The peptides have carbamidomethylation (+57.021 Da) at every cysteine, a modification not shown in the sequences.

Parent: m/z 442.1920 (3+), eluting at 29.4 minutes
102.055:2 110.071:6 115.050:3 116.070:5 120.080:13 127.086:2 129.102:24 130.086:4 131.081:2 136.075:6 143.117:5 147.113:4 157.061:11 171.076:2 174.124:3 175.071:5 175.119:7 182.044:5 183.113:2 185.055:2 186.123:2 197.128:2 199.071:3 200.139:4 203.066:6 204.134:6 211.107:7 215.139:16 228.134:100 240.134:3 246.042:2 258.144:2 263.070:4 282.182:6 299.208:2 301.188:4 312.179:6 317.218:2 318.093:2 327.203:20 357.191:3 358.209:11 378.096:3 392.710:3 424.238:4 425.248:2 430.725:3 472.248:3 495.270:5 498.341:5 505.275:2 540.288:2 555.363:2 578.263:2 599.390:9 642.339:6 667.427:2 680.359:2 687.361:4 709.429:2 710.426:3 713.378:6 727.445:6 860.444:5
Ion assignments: y1 +K 147.113; y2 +G 204.134; y3 +P 301.188; y4 +G 358.209; y5 +H 495.270; y6 +F 642.339; y7 +A 713.378; y7 2+ 357.191; y8 +F 860.444; y8 2+ 430.725; b2 +SD 203.066; b3 +D 318.093; y1-H2O 129.102; y1-NH3 130.086; y2-H2O 186.123; b2-H2O 185.055; a2 175.071; internal DDM(+15.99) 378.096; immonium H 110.071; immonium F 120.080
Ranking: {"SDDM(+15.99)FAFHGPGK": 0.99}
Formula: C58H81N15O19S
Intensity explained: 30%
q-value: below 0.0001
Protein's organism: Mus musculus
Neutral mass: 1323.554 Da
Order taken from the database: S1-D2

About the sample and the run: Species of origin: Mus musculus. Recorded for this sample: material: keratinocytes; genotype: Cre-inducible TurboID-MAP3K1 transgenic. Proteolysis was carried out with trypsin. The fragmentation method was HCD, and the measurements were made on Orbitrap Eclipse.